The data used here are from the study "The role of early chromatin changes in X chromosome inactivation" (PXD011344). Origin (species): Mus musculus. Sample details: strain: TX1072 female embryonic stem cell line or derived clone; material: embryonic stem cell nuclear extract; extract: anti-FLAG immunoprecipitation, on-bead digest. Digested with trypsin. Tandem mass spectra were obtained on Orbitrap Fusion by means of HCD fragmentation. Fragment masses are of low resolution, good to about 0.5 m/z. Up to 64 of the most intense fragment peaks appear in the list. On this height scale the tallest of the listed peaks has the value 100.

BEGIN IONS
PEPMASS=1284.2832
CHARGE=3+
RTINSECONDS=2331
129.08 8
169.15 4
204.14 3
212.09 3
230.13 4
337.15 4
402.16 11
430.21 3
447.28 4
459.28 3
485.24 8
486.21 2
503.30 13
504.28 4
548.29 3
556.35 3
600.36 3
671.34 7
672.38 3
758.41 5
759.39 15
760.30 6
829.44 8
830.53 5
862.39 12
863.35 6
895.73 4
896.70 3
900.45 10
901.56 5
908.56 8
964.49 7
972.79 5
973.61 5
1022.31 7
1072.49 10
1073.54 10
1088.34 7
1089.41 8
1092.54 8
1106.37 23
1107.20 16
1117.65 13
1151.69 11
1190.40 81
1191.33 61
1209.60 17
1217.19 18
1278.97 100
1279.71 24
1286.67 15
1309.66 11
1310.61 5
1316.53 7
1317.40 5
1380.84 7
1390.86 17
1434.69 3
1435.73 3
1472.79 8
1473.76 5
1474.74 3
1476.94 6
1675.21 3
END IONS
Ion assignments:
y2 +GK: 204.14
y4 +NE: 447.28
y5 +T: 548.29
y7 +PN: 759.39
y8 +C: 862.39
y10 +TE: 1092.54
y13 +TIK: 1434.69
y16++ +HED: 908.56
y20++: 1106.37
y22++ +PA: 1190.40
b2 +TK: 230.13
b4 +GD: 402.16
b5 +T: 503.30
b6 +P: 600.36
b7 +A: 671.34
b8 +S: 758.41
b9 +A: 829.44
b10 +A: 900.45
b12 +GD: 1072.49
b14 +TL: 1286.67
b16 +SV: 1472.79
b24++: 1151.69
y1-H2O: 129.08
y4-NH3: 430.21
b2-H2O: 212.09
b5-H2O: 485.24
b5 13C: 504.28
b7 13C: 672.38
y7 13C: 760.30
b9 13C: 830.53
y8 13C: 863.35
b10 13C: 901.56
b16 13C: 1473.76
Possible peptides:
- TKGDTPASAAGDTLSVPAPAVQHEDTIKTECPNTNEGK, 99%
Modified residues: none; Molecular formula: C160H260N46O62S; Theoretical neutral mass: 3849.8327 Da; Share of listed intensity explained: 45%; Observed mass: 3849.828 Da